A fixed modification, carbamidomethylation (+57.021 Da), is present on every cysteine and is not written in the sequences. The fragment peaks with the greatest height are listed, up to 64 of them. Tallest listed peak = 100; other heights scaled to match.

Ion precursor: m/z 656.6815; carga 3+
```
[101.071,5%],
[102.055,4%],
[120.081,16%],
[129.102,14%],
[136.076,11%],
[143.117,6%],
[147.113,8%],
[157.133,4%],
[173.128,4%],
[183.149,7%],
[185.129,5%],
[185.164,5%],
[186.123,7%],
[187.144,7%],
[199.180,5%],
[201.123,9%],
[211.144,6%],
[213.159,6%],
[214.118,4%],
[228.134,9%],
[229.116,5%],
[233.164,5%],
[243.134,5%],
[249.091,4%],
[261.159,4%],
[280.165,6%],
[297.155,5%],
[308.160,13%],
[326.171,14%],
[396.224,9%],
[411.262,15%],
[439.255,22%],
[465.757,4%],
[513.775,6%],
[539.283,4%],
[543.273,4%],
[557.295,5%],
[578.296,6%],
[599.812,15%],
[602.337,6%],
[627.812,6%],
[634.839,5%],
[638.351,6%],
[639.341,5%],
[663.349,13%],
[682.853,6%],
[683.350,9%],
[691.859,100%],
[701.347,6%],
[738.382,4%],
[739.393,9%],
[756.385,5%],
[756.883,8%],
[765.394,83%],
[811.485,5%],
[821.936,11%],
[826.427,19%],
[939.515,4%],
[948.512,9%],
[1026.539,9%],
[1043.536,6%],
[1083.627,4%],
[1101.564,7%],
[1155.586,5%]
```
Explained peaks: y1 +K (147.113), y5 (602.337), y6 +H (739.393), y7 +S (826.427), y8 +I (939.515), y9 +S (1026.539), y9++ (513.775), y10 +E (1155.586), y10++ (578.296), y11++ +L (634.839), y12++ +G (663.349), y13++ +G (691.859), y14++ +F (765.394), y15++ +L (821.936), b3 +(-17.03)-QTL (326.171), b4 +L (439.255), y1-H2O (129.102), y13-H2O++ (682.853), y14-H2O++ (756.385), y14-NH3++ (756.883), b3-H2O (308.160), a4 (411.262), int. SI-CO (173.128), int. SI (201.123), int. GGL (228.134), int. LF-CO (233.164), int. LE (243.134), int. LF (261.159), Q immonium (101.071), E immonium (102.055), F immonium (120.081), y13-H2O++ M+1 (683.350)
Candidates:
1. (-17.03)-QTLLFGGLESISHNANRK, 99%
Modified residues: cyclisation to pyroglutamate on the N-terminus; Mass error: +0.1 ppm; Intensity explained: 70%; Bond coverage: 12 of 17; Protein match: Phenylalanine--tRNA ligase beta subunit (pheT, A0A6N2S8Z9); Protein's organism: Bacteroides intestinalis; Measured neutral mass: 1967.023 Da

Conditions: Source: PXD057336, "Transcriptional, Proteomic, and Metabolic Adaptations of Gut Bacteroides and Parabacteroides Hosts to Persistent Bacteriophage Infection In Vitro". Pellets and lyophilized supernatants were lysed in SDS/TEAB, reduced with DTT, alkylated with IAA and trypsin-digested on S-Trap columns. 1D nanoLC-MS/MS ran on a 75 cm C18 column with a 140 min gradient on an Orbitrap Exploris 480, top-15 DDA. Proteins were subjected to digestion with trypsin. Instrument used: Orbitrap Exploris 480. Fragmentation used: HCD.